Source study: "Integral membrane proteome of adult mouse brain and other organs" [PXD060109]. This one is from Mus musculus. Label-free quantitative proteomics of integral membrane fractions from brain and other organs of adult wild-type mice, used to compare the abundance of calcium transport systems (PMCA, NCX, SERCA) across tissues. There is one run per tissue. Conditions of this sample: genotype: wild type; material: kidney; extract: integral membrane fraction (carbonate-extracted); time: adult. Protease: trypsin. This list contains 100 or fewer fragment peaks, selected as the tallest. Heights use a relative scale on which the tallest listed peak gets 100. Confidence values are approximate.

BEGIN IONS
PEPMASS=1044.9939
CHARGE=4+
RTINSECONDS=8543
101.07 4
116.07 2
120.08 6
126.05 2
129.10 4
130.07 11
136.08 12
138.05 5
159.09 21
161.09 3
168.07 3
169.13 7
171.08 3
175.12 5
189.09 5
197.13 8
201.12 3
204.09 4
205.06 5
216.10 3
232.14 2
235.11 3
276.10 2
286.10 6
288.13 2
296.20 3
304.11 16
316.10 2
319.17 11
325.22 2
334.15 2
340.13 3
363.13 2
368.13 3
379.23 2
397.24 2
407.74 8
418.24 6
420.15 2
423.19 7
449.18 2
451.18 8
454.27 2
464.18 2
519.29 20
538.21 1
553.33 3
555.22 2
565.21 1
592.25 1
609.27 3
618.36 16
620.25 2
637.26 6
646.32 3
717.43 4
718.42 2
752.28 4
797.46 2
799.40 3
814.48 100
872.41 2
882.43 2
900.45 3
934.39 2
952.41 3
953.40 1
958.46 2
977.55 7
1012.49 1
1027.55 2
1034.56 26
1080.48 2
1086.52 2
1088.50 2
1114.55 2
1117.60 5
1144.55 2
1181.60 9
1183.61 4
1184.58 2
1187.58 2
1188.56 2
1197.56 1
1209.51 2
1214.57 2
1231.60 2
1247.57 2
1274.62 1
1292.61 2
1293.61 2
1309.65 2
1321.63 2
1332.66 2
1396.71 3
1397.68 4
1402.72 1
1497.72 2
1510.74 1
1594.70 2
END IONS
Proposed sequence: TSDFWDSLQEASNLPVKEVMDTWTSQM(ox)GYPVVTVSGR - near certain, 99%
Molecular formula: C183H278N46O62S2; Monoisotopic mass: 4175.9456 Da; Error: +0.2 ppm; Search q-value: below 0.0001; Protein match: Glutamyl aminopeptidase (Enpep, P16406); Location: 508-544; Measured neutral mass: 4175.946 Da
Fragment matches:
814.48  y8
1034.56  y10
159.09  imm(W)
519.29  y5
618.36  y6
304.11  b3
136.08  imm(Y)
319.17  y3
1181.60  y11
197.13  int PV
451.18  b4
407.74  y8 2+
169.13  int PV-CO
423.19  a4
977.55  y9
120.08  imm(F)
286.10  b3-H2O
637.26  b5
418.24  y4
205.06  int M(ox)G
1117.60  y11-CH4SO
189.09  b2
175.12  y1
717.43  y7
101.07  imm(Q)
368.13  int M(ox)GY
609.27  a5
171.08  b2-H2O
216.10  int SQ
161.09  a2
646.32  y12-H2O 2+
296.20  int PVV
553.33  int PVKEV
201.12  int SL
952.41  b8
454.27  int PVKE
325.22  int PVK
1309.65  y12
232.14  y2
1594.70  b14
276.10  int QM(ox)
449.18  int DFW
334.15  int FW
288.13  int TW
1497.72  y14
1247.57  b22 2+
397.24  int PVVT
363.13  int SQM(ox)
420.15  int SQM(ox)G
1209.51  b10
934.39  b8-H2O
464.18  int TSQM(ox)